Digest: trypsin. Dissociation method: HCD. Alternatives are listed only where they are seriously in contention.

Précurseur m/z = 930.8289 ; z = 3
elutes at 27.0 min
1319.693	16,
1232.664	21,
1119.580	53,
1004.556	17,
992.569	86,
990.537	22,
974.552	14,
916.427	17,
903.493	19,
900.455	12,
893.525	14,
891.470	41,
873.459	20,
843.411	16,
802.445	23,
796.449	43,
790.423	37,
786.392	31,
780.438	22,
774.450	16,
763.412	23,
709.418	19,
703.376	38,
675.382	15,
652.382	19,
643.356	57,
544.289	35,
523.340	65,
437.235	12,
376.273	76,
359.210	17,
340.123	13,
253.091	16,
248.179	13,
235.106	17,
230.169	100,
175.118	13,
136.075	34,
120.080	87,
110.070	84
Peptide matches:
* (+229.16)-ENAVFTVELSHDNIPVSWFK(+229.16) (prob. 99%)
Mods: a TMT 6/10/11-plex tag on the N-terminus and a TMT 6/10/11-plex tag on K20
Formula: C124[13C]8H198N28[15N]2O36
Calculated monoisotopic mass: 2789.4794 Da
Share of listed intensity explained: 75%
Bonds covered: 16 of 19
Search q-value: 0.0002
Observed mass: 2789.465 Da
Order not shown by the fragments: N2-A3, H11-D12, P15-V16
Labelled peaks:
| m/z | ion |
|---|---|
| 376.273 | y1 |
| 523.340 | y2 |
| 709.418 | y3 |
| 796.449 | y4 |
| 992.569 | y6 |
| 359.210 | b1 |
| 544.289 | b3 |
| 643.356 | b4 |
| 790.423 | b5 |
| 891.470 | b6 |
| 990.537 | b7 |
| 1119.580 | b8 |
| 1232.664 | b9 |
| 1319.693 | b10 |
| 786.392 | b12++ |
| 843.411 | b13++ |
| 974.552 | y6-H2O |
| 873.459 | b6-H2O |
| 253.091 | internal HD |
| 340.123 | internal SHD |
| 110.070 | H immonium |
| 120.080 | F immonium |
| 230.169 | tag ion |